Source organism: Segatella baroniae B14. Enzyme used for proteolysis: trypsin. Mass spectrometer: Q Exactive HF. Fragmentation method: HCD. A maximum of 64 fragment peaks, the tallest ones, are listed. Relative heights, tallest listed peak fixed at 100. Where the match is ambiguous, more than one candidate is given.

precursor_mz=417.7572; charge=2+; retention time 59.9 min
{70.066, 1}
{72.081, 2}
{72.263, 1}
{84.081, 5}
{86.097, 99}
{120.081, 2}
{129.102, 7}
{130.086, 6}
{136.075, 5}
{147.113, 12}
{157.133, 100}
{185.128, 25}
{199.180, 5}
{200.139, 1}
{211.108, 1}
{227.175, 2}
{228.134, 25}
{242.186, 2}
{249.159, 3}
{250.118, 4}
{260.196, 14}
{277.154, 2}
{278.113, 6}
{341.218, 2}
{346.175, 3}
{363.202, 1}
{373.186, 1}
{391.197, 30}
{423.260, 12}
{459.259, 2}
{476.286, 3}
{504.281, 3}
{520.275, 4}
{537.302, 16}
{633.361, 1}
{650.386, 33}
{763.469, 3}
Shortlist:
1) ALLNYLK | 99%
Mods: none
Chemical formula: C40H67N9O10
Theoretical neutral mass: 833.5011 Da
Bond coverage: 6 of 6
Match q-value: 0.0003
From protein: Small ribosomal subunit protein uS15 (rpsO, D8DVR1)
Residues: 65-71
Stretches of unproven order: none
Ion assignments: 147.113 -> y1 | 260.196 -> y2 | 423.260 -> y3 | 537.302 -> y4 | 650.386 -> y5 | 763.469 -> y6 | 185.128 -> b2 | 129.102 -> y1-H2O | 130.086 -> y1-NH3 | 242.186 -> y2-H2O | 520.275 -> y4-NH3 | 633.361 -> y5-NH3 | 157.133 -> a2 | 199.180 -> int. LL-CO | 200.139 -> int. LN-CO | 227.175 -> int. LL | 228.134 -> int. LN | 249.159 -> int. YL-CO | 250.118 -> int. NY-CO | 277.154 -> int. YL | 278.113 -> int. NY | 341.218 -> int. LLN | 391.197 -> int. LNY | 504.281 -> int. LLNY | 84.081 -> K-NH3 immonium | 86.097 -> L/I immonium | 136.075 -> Y immonium